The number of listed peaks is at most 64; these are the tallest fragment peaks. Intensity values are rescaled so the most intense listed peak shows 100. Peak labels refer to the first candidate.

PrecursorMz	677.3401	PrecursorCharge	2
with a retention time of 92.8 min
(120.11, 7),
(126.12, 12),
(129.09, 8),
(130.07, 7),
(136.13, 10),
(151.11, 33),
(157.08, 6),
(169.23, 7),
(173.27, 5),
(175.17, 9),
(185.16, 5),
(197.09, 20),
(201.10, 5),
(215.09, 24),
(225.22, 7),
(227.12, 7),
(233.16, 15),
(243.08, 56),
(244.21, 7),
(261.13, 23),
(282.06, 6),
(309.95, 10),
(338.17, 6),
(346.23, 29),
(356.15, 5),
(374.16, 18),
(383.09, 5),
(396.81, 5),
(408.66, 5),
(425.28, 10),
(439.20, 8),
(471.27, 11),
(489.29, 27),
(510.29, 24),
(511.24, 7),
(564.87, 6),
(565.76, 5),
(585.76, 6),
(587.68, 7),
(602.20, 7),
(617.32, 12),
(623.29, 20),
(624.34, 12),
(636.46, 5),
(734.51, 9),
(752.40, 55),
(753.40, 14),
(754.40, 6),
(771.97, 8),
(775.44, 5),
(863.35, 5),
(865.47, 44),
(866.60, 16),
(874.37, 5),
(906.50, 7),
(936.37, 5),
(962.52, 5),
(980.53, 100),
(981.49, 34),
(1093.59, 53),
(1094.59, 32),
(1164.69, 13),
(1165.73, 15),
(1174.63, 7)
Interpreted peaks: 175.17 y1 +R; 338.17 y2 +Y; 439.20 y3 +T; 510.29 y4 +A; 623.29 y5 +I; 752.40 y6 +E; 865.47 y7 +I; 980.53 y8 +D; 1093.59 y9 +L; 1164.69 y10 +A; 261.13 b2 +(ac)-M(ox)A; 374.16 b3 +L; 489.29 b4 +D; 602.20 b5 +I; 157.08 y1-H2O; 962.52 y8-H2O; 243.08 b2-H2O; 356.15 b3-H2O; 471.27 b4-H2O; 233.16 a2; 346.23 a3; 136.13 imm Y; 511.24 y4 iso1; 753.40 y6 iso1; 866.60 y7 iso1; 981.49 y8 iso1; 1094.59 y9 iso1
Likeliest peptide: (ac)-M(ox)ALDIEIATYR
Probability: 0.80
Not ruled out: other 0.20
Measured neutral mass: 1352.666 Da

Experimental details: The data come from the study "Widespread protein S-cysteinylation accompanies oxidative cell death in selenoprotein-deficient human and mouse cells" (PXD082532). The study covers Homo sapiens and Mus musculus. Conditions of this sample: extract: in-gel tryptic digest. Protease used: trypsin. Peptides were fragmented with HCD and the spectra were recorded on Orbitrap Fusion Lumos. Fragment tolerance: 0.5 m/z.